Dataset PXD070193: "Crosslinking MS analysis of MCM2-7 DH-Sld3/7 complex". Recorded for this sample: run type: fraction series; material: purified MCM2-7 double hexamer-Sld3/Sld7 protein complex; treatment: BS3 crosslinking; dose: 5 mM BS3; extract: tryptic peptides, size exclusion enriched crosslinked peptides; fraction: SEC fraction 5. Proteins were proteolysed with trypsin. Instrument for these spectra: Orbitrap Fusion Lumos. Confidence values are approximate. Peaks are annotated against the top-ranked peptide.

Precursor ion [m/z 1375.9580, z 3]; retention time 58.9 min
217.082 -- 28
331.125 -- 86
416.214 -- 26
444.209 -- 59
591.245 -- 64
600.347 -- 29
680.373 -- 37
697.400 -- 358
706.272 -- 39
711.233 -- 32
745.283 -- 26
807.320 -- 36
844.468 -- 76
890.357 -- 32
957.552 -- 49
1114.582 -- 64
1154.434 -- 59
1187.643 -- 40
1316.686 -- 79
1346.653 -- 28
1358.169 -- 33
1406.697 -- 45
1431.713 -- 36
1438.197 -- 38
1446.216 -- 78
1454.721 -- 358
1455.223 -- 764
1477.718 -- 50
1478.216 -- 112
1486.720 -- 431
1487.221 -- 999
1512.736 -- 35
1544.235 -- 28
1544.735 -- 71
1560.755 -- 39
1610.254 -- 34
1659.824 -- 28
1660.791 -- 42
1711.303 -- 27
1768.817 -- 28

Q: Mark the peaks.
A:
600.347: y5+
697.400: y6+
844.468: y7+
957.552: y8+
1187.643: y10+
1316.686: y11+
1431.713: y12+
1560.755: y13+
1659.824: y14+
1114.582: y19++
1438.197: y25++
1486.720: y26++
1544.235: y27++
217.082: b2+
331.125: b3+
444.209: b4+
591.245: b5+
706.272: b6+
807.320: b7+
1154.434: b10+
680.373: y6-NH3+
1454.721: y26-CH4SO++
1477.718: y26-H2O++
1478.216: y26-NH3++
890.357: b8-H2O+
416.214: a4+
1455.223: y26-CH4SO++ M+1
1487.221: y26++ M+1
1544.735: y27++ M+1

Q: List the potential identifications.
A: {"SENLM[+15.9949]DTTMDPPSSM[+15.9949]NDALREVVEDETELFPPNLTR": "confident, 99%"}

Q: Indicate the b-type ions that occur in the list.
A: b2, b3, b4, b5, b6, b7 and b10.

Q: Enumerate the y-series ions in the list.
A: y5, y6, y7, y8, y10, y11, y12, y13, y14, y19, y25, y26 and y27.

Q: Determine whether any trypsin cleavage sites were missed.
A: Yes: after R20 (1 in all).

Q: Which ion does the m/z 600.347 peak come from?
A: The peak at m/z 600.347 is the ion y5+, which here means the last 5 residues (PNLTR), charge 1+.